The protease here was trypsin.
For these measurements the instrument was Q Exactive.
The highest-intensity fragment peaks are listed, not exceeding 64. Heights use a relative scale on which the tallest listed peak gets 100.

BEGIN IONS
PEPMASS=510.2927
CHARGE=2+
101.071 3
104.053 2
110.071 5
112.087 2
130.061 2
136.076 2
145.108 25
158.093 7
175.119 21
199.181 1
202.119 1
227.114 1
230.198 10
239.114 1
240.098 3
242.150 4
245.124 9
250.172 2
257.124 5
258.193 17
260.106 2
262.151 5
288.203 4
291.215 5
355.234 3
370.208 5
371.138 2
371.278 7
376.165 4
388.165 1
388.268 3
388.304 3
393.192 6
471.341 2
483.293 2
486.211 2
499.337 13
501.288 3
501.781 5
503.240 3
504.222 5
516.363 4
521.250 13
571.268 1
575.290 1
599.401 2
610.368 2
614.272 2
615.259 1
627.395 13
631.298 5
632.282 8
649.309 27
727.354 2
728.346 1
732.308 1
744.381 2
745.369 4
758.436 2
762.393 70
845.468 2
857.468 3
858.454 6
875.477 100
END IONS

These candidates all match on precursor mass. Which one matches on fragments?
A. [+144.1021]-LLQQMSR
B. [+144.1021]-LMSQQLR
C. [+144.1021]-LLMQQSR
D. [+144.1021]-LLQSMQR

Result: A, [+144.1021]-LLQQMSR.

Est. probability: 0.99
Explained peaks: 101.071 Q immonium, 104.053 M immonium, 112.087 R-NH3 immonium, 145.108 intact tag, 158.093 y1-NH3, 175.119 y1, 230.198 a1, 242.150 int. LQ, 245.124 y2-NH3, 257.124 int. QQ, 258.193 b1, 260.106 int. QM, 262.151 y2, 370.208 int. LQQ, 371.278 b2, 376.165 y3-NH3, 388.165 int. QQM, 393.192 y3, 471.341 a3, 499.337 b3, 501.288 parent-H2O++, 501.781 parent-NH3++, 503.240 y4-H2O, 504.222 y4-NH3, 521.250 y4, 599.401 a4, 610.368 b4-NH3, 627.395 b4, 631.298 y5-H2O, 632.282 y5-NH3, 649.309 y5, 744.381 y6-H2O, 745.369 y6-NH3, 758.436 b5, 762.393 y6, 845.468 b6